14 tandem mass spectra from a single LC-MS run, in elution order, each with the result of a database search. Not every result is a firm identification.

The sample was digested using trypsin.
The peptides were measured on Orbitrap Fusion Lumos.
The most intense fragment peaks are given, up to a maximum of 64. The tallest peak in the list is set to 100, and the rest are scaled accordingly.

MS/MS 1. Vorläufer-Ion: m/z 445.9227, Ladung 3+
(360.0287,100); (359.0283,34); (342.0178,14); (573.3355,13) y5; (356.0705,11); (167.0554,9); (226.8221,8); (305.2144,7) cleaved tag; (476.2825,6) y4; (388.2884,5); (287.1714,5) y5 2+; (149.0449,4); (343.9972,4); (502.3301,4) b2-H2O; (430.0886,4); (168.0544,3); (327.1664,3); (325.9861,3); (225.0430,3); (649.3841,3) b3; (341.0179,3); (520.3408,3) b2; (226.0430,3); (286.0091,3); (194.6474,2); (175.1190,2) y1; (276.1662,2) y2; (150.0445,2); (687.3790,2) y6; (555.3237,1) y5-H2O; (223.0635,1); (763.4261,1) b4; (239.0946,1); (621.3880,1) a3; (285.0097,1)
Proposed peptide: K[+304.2071]SENPSITR - 90%
Chemical formula: C50[13C]7H99N15[15N]2O19
Observed mass: 1334.746 Da
Order not shown by the fragments: K1-S2, S6-I7

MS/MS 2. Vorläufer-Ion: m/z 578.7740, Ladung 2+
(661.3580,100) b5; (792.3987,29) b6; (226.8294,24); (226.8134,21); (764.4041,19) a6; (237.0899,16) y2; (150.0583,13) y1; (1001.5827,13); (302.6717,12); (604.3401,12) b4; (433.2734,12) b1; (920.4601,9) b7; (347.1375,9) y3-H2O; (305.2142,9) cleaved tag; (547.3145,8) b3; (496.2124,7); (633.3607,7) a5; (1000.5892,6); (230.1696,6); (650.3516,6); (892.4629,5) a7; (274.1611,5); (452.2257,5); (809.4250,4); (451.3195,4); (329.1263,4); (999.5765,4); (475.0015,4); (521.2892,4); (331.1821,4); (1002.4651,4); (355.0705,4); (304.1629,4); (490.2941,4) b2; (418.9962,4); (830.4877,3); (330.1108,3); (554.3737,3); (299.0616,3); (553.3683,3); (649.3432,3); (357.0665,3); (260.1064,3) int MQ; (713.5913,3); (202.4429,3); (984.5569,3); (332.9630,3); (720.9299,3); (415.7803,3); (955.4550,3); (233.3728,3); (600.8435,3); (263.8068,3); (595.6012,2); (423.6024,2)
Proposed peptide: [+304.2071]-QGGGGMQSM - 99%
Chemical formula: C39[13C]7H78N12[15N]2O16S2
Observed mass: 1155.533 Da
Termini: one end was not made by the enzyme
Order not shown by the fragments: none

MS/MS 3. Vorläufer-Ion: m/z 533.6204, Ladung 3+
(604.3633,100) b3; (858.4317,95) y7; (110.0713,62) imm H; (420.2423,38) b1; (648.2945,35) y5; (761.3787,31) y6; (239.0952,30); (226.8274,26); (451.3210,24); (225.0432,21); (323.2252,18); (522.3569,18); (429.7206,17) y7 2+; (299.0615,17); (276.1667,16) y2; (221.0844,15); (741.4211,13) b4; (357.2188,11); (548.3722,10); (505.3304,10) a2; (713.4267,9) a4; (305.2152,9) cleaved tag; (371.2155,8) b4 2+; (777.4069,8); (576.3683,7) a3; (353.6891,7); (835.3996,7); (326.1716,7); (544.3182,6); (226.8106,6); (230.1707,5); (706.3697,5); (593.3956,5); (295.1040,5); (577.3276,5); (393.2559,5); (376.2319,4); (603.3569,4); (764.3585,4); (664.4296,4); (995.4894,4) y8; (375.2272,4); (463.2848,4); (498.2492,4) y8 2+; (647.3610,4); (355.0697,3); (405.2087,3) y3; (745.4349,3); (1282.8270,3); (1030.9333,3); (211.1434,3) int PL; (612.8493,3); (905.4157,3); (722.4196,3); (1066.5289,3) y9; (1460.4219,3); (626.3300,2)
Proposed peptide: [+304.2071]-DIAHPLNQ[+0.9840]ETR - 60%; else [+304.2071]-DIAHPLN[+0.9840]QETR - 40%
Observed mass: 1597.839 Da

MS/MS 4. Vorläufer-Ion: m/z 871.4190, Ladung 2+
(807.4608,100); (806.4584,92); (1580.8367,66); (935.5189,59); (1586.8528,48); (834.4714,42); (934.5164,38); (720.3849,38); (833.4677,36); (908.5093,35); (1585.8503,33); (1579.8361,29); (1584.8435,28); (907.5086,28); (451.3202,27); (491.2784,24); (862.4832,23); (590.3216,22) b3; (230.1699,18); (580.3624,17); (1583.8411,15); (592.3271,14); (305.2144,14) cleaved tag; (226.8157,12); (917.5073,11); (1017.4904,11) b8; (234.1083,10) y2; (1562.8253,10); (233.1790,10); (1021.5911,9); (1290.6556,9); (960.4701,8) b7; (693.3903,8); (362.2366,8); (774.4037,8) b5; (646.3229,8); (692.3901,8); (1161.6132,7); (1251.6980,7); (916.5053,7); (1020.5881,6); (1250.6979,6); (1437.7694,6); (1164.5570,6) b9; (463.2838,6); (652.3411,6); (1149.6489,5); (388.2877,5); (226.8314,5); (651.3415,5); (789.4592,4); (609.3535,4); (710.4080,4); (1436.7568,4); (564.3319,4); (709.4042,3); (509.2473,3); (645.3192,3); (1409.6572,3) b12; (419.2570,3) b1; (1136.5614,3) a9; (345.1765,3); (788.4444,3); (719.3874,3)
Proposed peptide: [+304.2071]-NGNPSGEGFTSGVTN - 90%
Chemical formula: C66[13C]7H113N19[15N]2O28
Observed mass: 1740.823 Da
Termini: one end was not made by the enzyme
Order not shown by the fragments: G2-N3, P4-S5, G6-E7, T10-G12, T14-N15

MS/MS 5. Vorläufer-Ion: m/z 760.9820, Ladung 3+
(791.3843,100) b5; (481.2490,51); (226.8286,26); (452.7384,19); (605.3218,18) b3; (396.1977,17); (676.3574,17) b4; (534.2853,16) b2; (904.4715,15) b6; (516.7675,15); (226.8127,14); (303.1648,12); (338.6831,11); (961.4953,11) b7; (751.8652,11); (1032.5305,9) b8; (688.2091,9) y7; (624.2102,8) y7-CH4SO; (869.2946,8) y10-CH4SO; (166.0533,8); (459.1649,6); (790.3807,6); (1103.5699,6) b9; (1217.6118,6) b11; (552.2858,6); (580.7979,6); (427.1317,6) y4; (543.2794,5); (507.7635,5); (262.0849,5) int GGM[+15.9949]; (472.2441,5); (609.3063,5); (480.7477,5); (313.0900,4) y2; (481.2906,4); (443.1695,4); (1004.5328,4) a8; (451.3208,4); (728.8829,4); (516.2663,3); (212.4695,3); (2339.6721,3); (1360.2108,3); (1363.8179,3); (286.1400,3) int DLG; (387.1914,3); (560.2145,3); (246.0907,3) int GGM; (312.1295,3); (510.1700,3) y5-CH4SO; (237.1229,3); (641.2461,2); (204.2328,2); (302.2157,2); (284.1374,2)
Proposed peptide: [+304.2071]-NDAADLGAAGGMGGMGGM[+15.9949]GGM[+31.9898]M - 60%; else [+304.2071]-NDAADLGAAGGMGGMGGM[+15.9949]GGMM[+31.9898] - 15%; else [+304.2071]-NDAADLGAAGGMGGM[+15.9949]GGMGGM[+31.9898]M - 5%; else [+304.2071]-NDAADLGAAGGM[+15.9949]GGMGGMGGM[+31.9898]M - 5%
Observed mass: 2279.924 Da

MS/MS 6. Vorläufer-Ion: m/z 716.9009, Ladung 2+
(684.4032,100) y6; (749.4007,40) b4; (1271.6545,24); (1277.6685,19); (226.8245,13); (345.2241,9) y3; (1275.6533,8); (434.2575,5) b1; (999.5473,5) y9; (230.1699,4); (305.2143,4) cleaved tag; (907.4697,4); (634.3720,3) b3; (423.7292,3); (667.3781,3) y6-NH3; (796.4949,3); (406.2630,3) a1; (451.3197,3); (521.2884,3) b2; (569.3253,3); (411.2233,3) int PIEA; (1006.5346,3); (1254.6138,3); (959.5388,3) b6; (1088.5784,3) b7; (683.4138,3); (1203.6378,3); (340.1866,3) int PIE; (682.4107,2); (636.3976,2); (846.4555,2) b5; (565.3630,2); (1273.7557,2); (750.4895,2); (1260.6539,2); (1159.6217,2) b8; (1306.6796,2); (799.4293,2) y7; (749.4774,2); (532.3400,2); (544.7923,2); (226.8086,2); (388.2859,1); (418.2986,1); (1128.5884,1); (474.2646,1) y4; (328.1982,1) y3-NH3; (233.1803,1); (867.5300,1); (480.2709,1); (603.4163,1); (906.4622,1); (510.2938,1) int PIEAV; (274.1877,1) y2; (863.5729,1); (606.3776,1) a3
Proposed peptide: [+304.2071]-ESIDPIEAVR - 99%
Chemical formula: C56[13C]7H106N14[15N]2O21
Observed mass: 1431.787 Da
Order not shown by the fragments: V9-R10

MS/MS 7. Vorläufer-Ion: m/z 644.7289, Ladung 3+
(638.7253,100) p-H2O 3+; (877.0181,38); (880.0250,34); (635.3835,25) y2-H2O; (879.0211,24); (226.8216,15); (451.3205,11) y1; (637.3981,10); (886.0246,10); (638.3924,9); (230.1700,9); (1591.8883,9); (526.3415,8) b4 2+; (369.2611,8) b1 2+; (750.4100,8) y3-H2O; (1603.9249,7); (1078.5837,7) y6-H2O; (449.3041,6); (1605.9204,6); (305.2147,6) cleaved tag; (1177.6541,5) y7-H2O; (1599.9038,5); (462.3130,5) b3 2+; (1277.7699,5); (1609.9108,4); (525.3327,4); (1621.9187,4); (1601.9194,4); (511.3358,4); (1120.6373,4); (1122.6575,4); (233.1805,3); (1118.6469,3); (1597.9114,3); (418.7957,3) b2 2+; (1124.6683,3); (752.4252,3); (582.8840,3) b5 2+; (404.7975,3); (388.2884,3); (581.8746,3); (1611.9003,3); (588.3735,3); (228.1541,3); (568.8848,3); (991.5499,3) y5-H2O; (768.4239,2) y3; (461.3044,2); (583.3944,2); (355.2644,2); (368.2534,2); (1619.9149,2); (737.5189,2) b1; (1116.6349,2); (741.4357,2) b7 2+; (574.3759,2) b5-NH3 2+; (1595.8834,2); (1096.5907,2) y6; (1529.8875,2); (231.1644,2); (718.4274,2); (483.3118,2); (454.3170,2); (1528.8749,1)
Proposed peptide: [+304.2071]-K[+304.2071]VSQLDW[+15.9949]K[+304.2071] - 45%
Observed mass: 1931.165 Da

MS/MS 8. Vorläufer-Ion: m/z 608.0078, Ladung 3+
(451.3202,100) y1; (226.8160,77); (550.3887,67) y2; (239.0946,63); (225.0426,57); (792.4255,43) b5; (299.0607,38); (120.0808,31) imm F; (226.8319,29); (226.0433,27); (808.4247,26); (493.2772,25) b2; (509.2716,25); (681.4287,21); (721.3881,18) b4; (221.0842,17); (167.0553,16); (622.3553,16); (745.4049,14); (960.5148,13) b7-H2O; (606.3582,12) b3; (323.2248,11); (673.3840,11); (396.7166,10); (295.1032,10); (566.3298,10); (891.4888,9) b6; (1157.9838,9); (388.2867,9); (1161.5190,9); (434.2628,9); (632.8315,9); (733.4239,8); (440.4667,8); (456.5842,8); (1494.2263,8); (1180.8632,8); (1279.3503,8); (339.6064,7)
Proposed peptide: [+304.2071]-GMIN[+0.9840]AVSFM[+15.9949]VK[+304.2071] - 99%
Chemical formula: C69[13C]14H138N14[15N]4O22S2
Observed mass: 1821.002 Da
Order not shown by the fragments: G1-M2, S7-M9

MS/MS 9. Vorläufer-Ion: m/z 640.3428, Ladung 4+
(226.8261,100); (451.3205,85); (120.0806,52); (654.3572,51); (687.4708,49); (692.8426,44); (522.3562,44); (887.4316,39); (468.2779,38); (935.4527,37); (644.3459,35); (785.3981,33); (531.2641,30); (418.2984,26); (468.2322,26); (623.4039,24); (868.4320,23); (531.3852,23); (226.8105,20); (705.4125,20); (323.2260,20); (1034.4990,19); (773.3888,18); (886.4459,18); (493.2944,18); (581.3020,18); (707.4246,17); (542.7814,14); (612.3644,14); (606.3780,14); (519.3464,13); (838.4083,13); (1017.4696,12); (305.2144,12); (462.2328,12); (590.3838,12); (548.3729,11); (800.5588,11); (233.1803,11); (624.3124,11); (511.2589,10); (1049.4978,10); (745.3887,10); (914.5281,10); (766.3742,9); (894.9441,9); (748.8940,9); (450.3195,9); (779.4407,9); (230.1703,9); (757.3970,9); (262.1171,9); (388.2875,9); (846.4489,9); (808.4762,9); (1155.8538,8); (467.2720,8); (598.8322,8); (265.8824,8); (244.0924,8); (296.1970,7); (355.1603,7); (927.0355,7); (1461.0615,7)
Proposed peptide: no peptide assigned
Observed mass: 2557.342 Da

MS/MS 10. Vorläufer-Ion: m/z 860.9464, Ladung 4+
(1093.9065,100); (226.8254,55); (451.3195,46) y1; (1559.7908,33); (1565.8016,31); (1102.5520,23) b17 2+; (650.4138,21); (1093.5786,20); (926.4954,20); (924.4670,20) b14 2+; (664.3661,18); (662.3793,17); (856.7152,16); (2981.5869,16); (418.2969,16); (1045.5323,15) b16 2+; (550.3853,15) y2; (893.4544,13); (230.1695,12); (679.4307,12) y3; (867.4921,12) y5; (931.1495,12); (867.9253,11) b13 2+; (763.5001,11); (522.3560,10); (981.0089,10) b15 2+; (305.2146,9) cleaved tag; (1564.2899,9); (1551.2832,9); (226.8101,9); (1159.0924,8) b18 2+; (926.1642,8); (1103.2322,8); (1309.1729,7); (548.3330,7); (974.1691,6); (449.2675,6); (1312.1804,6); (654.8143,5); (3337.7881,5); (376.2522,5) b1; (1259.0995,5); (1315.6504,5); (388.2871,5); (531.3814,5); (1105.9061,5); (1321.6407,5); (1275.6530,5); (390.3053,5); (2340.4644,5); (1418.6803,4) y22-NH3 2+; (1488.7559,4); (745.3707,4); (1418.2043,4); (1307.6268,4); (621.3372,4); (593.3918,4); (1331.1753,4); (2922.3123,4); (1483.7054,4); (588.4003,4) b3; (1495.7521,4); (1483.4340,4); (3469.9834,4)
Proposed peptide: [+304.2071]-AVIESEN[+0.9840]SAERDQLLENLQEGMEVK[+304.2071] - 65%; else [+304.2071]-AVIESENSAERDQ[+0.9840]LLENLQEGMEVK[+304.2071] - 25%
Observed mass: 3439.756 Da

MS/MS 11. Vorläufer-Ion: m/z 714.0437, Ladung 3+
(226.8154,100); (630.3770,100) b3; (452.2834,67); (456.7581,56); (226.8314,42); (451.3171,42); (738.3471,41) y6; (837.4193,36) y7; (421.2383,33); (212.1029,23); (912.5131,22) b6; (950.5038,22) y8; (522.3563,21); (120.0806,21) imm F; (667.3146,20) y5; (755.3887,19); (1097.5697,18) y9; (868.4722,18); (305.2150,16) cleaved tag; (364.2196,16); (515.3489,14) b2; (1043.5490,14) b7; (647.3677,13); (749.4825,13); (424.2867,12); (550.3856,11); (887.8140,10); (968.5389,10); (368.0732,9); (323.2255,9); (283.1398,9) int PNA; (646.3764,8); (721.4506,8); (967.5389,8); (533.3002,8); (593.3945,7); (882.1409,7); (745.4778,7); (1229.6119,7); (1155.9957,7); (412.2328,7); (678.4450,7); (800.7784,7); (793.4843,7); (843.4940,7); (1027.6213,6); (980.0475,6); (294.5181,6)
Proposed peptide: [+304.2071]-PIDPNAMFLVATNNYR - 99%
Chemical formula: C90[13C]7H151N23[15N]2O27S
Observed mass: 2139.109 Da
Order not shown by the fragments: P1-I2, P4-A6, T12-R16

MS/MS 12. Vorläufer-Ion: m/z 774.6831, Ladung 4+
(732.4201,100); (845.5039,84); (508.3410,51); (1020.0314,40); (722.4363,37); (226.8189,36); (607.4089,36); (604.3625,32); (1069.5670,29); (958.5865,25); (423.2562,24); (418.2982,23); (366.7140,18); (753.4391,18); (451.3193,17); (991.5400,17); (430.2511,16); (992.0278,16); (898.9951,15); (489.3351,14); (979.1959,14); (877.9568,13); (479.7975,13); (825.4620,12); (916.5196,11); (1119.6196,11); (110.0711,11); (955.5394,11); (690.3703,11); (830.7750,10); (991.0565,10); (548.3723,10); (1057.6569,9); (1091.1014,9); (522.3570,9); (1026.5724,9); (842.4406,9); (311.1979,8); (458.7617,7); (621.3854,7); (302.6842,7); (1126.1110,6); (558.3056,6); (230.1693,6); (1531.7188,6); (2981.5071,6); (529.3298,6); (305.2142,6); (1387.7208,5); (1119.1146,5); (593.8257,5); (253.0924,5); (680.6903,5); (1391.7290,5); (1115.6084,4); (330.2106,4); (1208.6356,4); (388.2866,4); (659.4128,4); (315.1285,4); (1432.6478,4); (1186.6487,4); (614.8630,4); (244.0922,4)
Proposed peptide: no reliable match
Observed mass: 3094.703 Da

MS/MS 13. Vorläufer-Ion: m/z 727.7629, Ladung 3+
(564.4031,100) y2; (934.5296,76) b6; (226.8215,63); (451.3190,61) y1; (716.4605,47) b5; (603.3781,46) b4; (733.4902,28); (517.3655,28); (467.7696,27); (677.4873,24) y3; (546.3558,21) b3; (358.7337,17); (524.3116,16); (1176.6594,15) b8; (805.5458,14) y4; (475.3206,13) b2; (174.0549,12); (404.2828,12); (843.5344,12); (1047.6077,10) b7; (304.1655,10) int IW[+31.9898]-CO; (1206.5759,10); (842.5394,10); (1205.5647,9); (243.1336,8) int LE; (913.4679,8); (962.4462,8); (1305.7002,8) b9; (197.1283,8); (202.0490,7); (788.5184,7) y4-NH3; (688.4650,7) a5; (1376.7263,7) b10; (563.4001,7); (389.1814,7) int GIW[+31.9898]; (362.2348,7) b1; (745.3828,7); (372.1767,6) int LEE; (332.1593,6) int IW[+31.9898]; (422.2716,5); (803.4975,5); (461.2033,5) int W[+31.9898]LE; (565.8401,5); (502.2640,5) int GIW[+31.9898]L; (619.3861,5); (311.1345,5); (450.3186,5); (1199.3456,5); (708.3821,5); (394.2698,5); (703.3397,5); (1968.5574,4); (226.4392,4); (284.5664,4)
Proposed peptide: [+304.2071]-GIAGIW[+31.9898]LEEAQILK[+304.2071] - 90%
Chemical formula: C88[13C]14H167N19[15N]4O28
Observed mass: 2180.267 Da
Order not shown by the fragments: none

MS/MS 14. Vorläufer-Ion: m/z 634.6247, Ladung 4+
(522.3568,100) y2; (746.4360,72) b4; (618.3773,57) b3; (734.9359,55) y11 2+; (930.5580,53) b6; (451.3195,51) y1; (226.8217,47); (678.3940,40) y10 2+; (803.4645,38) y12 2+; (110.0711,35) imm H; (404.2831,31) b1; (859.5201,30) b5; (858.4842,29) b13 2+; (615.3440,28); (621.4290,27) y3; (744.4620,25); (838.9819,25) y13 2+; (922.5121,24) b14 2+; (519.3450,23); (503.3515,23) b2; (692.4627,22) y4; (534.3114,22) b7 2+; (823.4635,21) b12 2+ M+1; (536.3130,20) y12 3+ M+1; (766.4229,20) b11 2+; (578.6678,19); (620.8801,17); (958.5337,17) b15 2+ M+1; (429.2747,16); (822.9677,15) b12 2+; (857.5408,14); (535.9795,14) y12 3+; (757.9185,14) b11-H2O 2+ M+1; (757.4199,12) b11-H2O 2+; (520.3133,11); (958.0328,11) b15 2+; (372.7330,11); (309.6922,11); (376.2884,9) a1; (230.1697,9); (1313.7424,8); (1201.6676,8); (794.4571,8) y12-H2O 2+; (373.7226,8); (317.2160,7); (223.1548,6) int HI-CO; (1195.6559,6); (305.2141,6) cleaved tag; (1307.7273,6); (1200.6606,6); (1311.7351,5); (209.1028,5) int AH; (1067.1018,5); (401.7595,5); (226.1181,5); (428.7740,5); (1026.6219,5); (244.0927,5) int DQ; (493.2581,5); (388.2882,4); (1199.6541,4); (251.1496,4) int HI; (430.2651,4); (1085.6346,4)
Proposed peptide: [+304.2071]-VVDQLAHIDLTLAQAVAK[+304.2071] with a sodium ion in place of a proton (+21.982 Da) (unlocalised) - 90%
Observed mass: 2534.470 Da